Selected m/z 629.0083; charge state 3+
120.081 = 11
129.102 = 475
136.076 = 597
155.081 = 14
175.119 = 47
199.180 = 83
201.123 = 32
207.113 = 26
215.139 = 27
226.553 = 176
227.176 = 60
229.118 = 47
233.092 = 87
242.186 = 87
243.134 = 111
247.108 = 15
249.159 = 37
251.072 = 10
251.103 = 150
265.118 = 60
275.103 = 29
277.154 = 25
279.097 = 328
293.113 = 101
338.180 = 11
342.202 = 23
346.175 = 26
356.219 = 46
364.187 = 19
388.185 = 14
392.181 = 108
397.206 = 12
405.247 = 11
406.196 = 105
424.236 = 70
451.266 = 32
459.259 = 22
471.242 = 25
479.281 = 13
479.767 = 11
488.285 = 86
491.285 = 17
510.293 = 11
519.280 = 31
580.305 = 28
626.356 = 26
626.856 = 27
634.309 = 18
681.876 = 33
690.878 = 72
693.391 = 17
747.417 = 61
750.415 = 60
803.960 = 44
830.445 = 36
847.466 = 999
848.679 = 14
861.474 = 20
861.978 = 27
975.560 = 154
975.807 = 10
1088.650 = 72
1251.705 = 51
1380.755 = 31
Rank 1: YDLLEYLKPGIELYR (prob. 0.99)
Modifications: none | Chemical formula: C90H137N19O25 | Share of listed intensity explained: 83% | Bond coverage: 14 of 14 | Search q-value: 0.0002 | Protein match: PLP-dependent aminotransferase family protein (CBS1_01045, A0ABX5QUP2) | Position in protein: 293-307 | Stretches of unproven order: none
Annotation:
120.081 = 11 [unassigned]
129.102 = 475 [unassigned]
136.076 = 597 [immonium Y]
155.081 = 14 [int. PG]
175.119 = 47 [y1+]
199.180 = 83 [int. LL-CO]
201.123 = 32 [int. DL-CO]
207.113 = 26 [unassigned]
215.139 = 27 [int. LE-CO]
226.553 = 176 [unassigned]
227.176 = 60 [int. LL]
229.118 = 47 [int. DL]
233.092 = 87 [unassigned]
242.186 = 87 [int. LK]
243.134 = 111 [int. LE]
247.108 = 15 [unassigned]
249.159 = 37 [int. YL-CO]
251.072 = 10 [unassigned]
251.103 = 150 [a2+]
265.118 = 60 [int. EY-CO]
275.103 = 29 [int. EY-H2O]
277.154 = 25 [int. YL]
279.097 = 328 [b2+]
293.113 = 101 [int. EY]
338.180 = 11 [y2+]
342.202 = 23 [int. DLL]
346.175 = 26 [unassigned]
356.219 = 46 [int. LLE]
364.187 = 19 [a3+]
388.185 = 14 [int. LEY-H2O]
392.181 = 108 [b3+]
397.206 = 12 [int. PGIE]
405.247 = 11 [int. YLK]
406.196 = 105 [int. LEY]
424.236 = 70 [y7++]
451.266 = 32 [y3+]
459.259 = 22 [unassigned]
471.242 = 25 [int. DLLE]
479.281 = 13 [y8-H2O++]
479.767 = 11 [y8-NH3++]
488.285 = 86 [y8++]
491.285 = 17 [unassigned]
510.293 = 11 [int. PGIEL]
519.280 = 31 [int. LLEY]
580.305 = 28 [y4+]
626.356 = 26 [y10++]
626.856 = 27 [y10++ M+1]
634.309 = 18 [b5+]
681.876 = 33 [y11-H2O++]
690.878 = 72 [y11++]
693.391 = 17 [y5+]
747.417 = 61 [y12++]
750.415 = 60 [y6+]
803.960 = 44 [y13++]
830.445 = 36 [y7-NH3+]
847.466 = 999 [y7+]
848.679 = 14 [unassigned]
861.474 = 20 [y14++]
861.978 = 27 [y14++ M+1]
975.560 = 154 [y8+]
975.807 = 10 [unassigned]
1088.650 = 72 [y9+]
1251.705 = 51 [y10+]
1380.755 = 31 [y11+]

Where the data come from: Species sampled: Fervidobacterium changbaicum. Recorded for this sample: strain: CBS-1; genome: CP026721. Proteins were cut into peptides with trypsin. For these measurements the instrument was Orbitrap Exploris 480.